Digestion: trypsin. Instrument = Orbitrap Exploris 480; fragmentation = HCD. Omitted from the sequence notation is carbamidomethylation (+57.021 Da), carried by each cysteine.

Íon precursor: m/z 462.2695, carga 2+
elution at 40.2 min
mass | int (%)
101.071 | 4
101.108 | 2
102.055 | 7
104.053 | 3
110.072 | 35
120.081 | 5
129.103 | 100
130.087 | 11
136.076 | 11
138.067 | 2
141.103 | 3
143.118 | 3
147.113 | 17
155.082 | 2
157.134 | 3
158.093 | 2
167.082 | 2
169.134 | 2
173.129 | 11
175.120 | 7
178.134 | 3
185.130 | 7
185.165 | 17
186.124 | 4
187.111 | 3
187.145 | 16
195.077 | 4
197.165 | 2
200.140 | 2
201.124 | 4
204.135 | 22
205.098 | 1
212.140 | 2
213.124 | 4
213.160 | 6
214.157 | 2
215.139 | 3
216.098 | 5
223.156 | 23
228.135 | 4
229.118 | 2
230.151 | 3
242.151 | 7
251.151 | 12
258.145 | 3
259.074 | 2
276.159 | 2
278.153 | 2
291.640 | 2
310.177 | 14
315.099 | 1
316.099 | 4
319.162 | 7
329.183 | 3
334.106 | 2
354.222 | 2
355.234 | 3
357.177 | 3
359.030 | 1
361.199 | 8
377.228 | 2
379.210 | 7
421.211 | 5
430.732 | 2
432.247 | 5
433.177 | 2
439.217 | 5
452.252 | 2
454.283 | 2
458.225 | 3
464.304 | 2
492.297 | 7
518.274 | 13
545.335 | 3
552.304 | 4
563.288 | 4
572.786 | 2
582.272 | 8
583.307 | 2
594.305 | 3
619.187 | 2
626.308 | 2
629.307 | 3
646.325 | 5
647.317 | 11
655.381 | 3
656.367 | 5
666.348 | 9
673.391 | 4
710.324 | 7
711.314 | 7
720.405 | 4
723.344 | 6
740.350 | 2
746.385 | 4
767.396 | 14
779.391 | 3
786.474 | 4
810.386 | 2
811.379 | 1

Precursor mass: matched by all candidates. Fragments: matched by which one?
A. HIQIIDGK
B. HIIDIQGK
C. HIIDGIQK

HIQIIDGK, choice A.

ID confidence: almost certain
Matched peaks:
101.071 → imm(Q)
101.108 → imm(K)
110.072 → imm(H)
129.103 → y1-H2O
130.087 → y1-NH3
147.113 → y1
186.124 → y2-H2O
204.135 → y2
223.156 → a2
251.151 → b2
319.162 → y3
355.234 → internal IQI
361.199 → b3-H2O
379.210 → b3
432.247 → y4
492.297 → b4
545.335 → y5
655.381 → y6-H2O
656.367 → y6-NH3
673.391 → y6
720.405 → b6
786.474 → y7